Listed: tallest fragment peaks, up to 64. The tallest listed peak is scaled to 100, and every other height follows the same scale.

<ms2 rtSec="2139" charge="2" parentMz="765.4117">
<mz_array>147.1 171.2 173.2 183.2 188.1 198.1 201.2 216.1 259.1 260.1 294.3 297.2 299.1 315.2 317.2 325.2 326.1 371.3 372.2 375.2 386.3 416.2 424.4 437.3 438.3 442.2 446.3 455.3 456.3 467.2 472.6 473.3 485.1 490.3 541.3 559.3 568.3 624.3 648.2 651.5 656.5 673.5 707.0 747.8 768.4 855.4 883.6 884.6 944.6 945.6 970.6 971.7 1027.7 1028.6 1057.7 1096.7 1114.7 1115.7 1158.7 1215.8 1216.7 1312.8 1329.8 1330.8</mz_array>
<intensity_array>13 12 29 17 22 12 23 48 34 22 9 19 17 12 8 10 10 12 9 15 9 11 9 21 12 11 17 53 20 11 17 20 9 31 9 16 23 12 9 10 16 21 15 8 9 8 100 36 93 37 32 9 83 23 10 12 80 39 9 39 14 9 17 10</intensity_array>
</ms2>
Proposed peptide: VTNTSGSPINLADLK, 99%
Monoisotopic mass: 1528.8097 Da; Mass error: -0.5 ppm; Explained intensity: 50%; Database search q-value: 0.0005; Protein: Cellulosome anchoring protein cohesin region (Ccel_0728, B8I7V0); Protein positions: 55-69
Peak identities: 147.1 = y1, 173.2 = a2, 183.2 = b2-H2O, 201.2 = b2, 297.2 = b3-H2O, 315.2 = b3, 375.2 = y3, 416.2 = b4, 446.3 = y4, 559.3 = y5, 656.5 = y6-NH3 or y13-H2O 2+, 673.5 = y6, 883.6 = y8, 884.6 = y8 M+1, 970.6 = y9, 971.7 = y9 M+1, 1027.7 = y10, 1028.6 = y10 M+1, 1096.7 = y11-H2O, 1114.7 = y11, 1115.7 = y11 M+1, 1215.8 = y12, 1216.7 = y12 M+1, 1312.8 = y13-NH3, 1329.8 = y13, 1330.8 = y13 M+1

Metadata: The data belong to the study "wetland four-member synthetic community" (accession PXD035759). A four-species synthetic wetland community (cellulolytic fermenter, sulfate reducer, hydrogenotrophic and acetoclastic methanogens) was grown on cellulose for 7 days, with or without daily sulfate addition, to study cross-feeding and the response to sulfate intrusion. Recorded for this sample: organism: Ruminiclostridium cellulolyticum + Desulfovibrio vulgaris + Methanospirillum hungatei + Methanosaeta concilii; strain: H10 + Hildenborough + JF-1 + GP6; material: cells (quad-culture cell pellet); medium: modified VM medium with 10 g/L cellulose. The peptides result from digestion with trypsin. Peptides were fragmented with HCD and the spectra were recorded on LTQ Orbitrap Elite. MS2 resolution: low (0.5 m/z tolerance).